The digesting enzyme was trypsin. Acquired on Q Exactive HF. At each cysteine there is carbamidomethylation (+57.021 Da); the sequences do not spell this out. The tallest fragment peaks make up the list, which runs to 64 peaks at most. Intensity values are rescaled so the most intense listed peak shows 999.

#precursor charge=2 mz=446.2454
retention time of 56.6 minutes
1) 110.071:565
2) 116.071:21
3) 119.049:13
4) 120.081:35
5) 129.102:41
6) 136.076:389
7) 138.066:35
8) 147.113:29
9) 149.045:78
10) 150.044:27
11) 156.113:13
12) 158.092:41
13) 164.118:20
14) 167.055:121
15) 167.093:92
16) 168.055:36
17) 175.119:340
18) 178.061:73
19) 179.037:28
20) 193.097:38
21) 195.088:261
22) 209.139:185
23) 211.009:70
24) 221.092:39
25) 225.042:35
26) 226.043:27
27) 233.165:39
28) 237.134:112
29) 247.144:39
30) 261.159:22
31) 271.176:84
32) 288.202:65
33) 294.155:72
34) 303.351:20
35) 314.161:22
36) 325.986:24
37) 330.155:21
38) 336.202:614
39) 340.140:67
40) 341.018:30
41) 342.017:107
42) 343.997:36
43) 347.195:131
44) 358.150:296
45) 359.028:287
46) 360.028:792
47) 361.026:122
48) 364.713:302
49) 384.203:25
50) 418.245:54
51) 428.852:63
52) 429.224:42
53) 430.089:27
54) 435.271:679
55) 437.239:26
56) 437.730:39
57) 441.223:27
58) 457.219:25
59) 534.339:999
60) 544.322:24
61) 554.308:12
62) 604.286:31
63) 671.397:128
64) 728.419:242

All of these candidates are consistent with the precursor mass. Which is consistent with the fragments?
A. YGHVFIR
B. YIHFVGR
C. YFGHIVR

Candidate A. Matches among the b and y ions: 12 for A, 3 for B and 3 for C.

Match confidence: firm, 99%
Interpreted peaks:
* 110.071 = imm. H
* 120.081 = imm. F
* 136.076 = imm. Y
* 158.092 = y1-NH3
* 167.093 = int(GH-CO)
* 175.119 = y1
* 193.097 = a2
* 195.088 = int(GH)
* 209.139 = int(HV-CO)
* 221.092 = b2
* 233.165 = int(FI-CO)
* 237.134 = int(HV)
* 247.144 = int(VF)
* 261.159 = int(FI)
* 271.176 = y2-NH3
* 288.202 = y2
* 294.155 = int(GHV)
* 330.155 = a3
* 336.202 = y5++
* 340.140 = b3-H2O
* 358.150 = b3
* 364.713 = y6++
* 384.203 = int(HVF)
* 418.245 = y3-NH3
* 429.224 = a4
* 435.271 = y3
* 437.239 = p-H2O++
* 437.730 = p-NH3++
* 441.223 = int(GHVF)
* 457.219 = b4
* 534.339 = y4
* 604.286 = b5
* 671.397 = y5
* 728.419 = y6